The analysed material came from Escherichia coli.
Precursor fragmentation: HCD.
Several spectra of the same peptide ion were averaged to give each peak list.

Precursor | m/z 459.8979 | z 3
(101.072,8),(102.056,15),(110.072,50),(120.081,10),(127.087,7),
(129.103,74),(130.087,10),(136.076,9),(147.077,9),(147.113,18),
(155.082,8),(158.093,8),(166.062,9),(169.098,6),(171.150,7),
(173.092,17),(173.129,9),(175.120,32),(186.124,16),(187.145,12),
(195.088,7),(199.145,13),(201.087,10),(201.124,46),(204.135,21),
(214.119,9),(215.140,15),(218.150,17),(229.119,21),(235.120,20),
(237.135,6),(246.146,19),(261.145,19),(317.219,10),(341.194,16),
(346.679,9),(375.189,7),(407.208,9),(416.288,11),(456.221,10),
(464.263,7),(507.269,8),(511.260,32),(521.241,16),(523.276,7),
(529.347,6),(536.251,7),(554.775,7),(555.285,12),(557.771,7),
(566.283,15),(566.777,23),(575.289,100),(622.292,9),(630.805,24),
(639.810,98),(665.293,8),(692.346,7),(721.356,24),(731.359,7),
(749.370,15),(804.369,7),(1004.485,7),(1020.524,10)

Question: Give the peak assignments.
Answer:
y1: 175.120
y3: 407.208
y4: 536.251
y5: 665.293
y8++: 511.260
y9++: 575.289
y10++: 639.810
b2: 229.119
y1-NH3: 158.093
y6-NH3: 804.369
y8-NH3: 1004.485
y9-H2O++: 566.283
y9-NH3++: 566.777
y10-H2O++: 630.805
a2: 201.124
Q immonium: 101.072
E immonium: 102.056

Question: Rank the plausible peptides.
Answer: VEQSLREEMTR
Probability correct: 99%
Alternatives: none

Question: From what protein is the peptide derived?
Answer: 3-oxo-tetronate 4-phosphate decarboxylase (otnC, Q46890), residues 7 to 17.

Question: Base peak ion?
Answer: Identity of m/z 575.289: y9++ - the last 9 residues (QSLREEMTR), charge 2+.

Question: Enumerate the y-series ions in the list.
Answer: y1, y3, y4, y5, y8, y9 and y10.